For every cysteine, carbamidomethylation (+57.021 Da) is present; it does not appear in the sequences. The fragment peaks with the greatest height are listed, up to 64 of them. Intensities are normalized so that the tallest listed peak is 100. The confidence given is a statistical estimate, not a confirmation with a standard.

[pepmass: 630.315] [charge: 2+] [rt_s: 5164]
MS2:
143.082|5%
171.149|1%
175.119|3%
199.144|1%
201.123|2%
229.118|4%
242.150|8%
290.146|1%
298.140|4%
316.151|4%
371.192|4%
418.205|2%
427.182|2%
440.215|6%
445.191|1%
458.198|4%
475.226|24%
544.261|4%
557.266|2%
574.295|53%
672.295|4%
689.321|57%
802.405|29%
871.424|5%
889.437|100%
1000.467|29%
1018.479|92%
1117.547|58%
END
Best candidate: (carb)-VVESLDVGQDR - 0.90
PTMs: carbamylation on the N-terminus
Molecular formula: C51H86N16O21
Calculated mass: 1258.6153 Da
Matched intensity: 98%
Explained peaks: {"143.08": "b1", "175.12": "y1", "201.12": "internal-SL", "229.12": "internal-VE", "242.15": "b2", "290.15": "y2", "298.14": "internal-VES-H2O", "316.15": "internal-VES", "371.19": "b3", "418.21": "y3", "440.22": "b4-H2O", "445.19": "internal-ESLD", "458.20": "y4-NH3", "475.23": "y4", "557.27": "y5-NH3", "574.30": "y5", "672.30": "y6-NH3", "689.32": "y6", "802.41": "y7", "871.42": "y8-H2O", "889.44": "y8", "1000.47": "y9-H2O", "1018.48": "y9", "1117.55": "y10"}

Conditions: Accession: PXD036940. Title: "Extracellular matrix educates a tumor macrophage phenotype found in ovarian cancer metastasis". Species of origin: Homo sapiens. Decellularized tissue sections; ECM enriched, solubilized in 8 M urea, reduced, alkylated, Lys-C and trypsin digested; label-free nanoUPLC-MS/MS (Orbitrap), Mascot search. The proteins underwent trypsin digestion. Recorded on Q Exactive.